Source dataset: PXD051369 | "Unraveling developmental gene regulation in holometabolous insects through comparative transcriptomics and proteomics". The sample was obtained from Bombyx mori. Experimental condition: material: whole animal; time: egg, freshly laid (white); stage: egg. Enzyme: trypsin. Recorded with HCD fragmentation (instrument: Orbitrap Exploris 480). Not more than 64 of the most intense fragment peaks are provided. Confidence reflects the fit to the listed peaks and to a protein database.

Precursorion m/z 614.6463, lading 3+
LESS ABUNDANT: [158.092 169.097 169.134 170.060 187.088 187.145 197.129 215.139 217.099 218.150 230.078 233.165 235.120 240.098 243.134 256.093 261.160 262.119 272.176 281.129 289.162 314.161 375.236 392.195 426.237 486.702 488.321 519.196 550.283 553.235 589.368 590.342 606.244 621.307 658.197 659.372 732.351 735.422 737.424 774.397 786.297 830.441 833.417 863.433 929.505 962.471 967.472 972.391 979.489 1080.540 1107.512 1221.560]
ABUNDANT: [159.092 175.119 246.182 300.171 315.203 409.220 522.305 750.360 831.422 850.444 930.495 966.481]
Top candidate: HPPFAAEIEDNVIYAR (99%)
Cleavages seen: 10 of 15; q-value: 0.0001
Matched peaks: 158.092 [y1-NH3], 175.119 [y1], 235.120 [b2], 314.161 [b3-H2O], 392.195 [y3-NH3], 409.220 [y3], 522.305 [y4], 550.283 [b5], 732.351 [b7-H2O], 735.422 [y6], 750.360 [b7], 833.417 [y7-NH3], 850.444 [y7], 962.471 [y8-NH3], 979.489 [y8], 1107.512 [b10], 1221.560 [b11]